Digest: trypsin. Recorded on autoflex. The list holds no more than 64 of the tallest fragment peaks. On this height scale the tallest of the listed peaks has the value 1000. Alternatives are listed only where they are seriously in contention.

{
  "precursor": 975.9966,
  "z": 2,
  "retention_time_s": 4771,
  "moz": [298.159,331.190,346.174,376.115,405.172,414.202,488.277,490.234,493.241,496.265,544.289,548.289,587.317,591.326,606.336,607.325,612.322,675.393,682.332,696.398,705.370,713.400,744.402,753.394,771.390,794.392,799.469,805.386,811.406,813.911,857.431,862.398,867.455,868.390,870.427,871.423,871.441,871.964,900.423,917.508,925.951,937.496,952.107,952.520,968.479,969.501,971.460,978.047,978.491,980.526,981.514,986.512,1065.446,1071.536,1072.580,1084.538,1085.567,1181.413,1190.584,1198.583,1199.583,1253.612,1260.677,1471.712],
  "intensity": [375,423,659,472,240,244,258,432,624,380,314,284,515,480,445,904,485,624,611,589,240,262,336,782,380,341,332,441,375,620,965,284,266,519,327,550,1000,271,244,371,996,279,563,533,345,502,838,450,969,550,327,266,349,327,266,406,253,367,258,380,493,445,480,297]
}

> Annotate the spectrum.
771.390 is y7 | 900.423 is y8 | 971.460 is y9 | 1084.538 is y10 | 1198.583 is y11 | 346.174 is b3 | 493.241 is b4 | 606.336 is b5 | 753.394 is b6 | 867.455 is b7 | 980.526 is b8 | 794.392 is y14-H2O(2+) | 1471.712 is b13-H2O | 1199.583 is y11+i

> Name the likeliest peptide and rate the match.
1. TPFFIFNLAETAHMPSK: 0.99

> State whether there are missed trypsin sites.
Zero missed sites.

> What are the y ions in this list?
y7, y8, y9, y10 and y11.

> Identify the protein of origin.
Protein O-mannosyl-transferase TMEM260 (TMEM260, Q9NX78), residues 596 to 612.

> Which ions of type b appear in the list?
b3, b4, b5, b6, b7 and b8.